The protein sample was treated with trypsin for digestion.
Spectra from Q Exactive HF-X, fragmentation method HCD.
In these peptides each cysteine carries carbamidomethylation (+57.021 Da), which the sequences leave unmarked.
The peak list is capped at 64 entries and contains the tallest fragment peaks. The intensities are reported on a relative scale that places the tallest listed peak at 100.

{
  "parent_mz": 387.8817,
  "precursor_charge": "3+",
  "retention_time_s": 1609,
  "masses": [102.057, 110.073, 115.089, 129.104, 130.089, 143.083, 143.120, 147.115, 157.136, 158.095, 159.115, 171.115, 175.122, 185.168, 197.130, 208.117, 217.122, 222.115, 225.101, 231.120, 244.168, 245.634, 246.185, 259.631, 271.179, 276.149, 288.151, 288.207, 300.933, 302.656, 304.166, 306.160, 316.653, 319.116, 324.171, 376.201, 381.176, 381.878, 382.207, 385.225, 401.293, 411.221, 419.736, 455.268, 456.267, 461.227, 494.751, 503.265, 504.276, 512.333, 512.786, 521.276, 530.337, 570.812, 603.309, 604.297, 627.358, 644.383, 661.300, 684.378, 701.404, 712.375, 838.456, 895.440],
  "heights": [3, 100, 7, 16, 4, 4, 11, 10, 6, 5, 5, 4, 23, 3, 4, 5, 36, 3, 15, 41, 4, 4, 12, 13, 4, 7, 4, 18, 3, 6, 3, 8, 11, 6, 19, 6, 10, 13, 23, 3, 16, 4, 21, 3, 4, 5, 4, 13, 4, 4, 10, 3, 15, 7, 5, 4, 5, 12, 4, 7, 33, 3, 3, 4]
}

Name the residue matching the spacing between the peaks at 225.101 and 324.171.
Taking the difference yields 99.070, in agreement with valine (V), residue mass 99.068.

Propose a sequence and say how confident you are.
HSVHGNELLR - 99%

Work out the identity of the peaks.
m/z 175.122: y1
m/z 288.207: y2
m/z 401.293: y3
m/z 530.337: y4
m/z 644.383: y5
m/z 701.404: y6
m/z 419.736: y7++
m/z 512.786: y9++
m/z 225.101: b2
m/z 324.171: b3
m/z 461.227: b4
m/z 231.120: b4++
m/z 259.631: b5++
m/z 316.653: b6++
m/z 381.176: b7++
m/z 158.095: y1-NH3
m/z 271.179: y2-NH3
m/z 627.358: y5-NH3
m/z 684.378: y6-NH3
m/z 411.221: y7-NH3++
m/z 504.276: y9-NH3++
m/z 306.160: b3-H2O
m/z 222.115: b4-H2O++
m/z 381.878: p-H2O+++
m/z 382.207: p-NH3+++
m/z 102.057: immonium E
m/z 110.073: immonium H

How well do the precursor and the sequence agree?
Theoretical m/z 387.8756; mass error +15.7 ppm.

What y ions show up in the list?
y1, y2, y3, y4, y5, y6, y7 and y9.

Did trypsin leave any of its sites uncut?
Zero.

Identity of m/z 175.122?
The ion at m/z 175.122 is y1, corresponding to the last residue (R), charge 1+.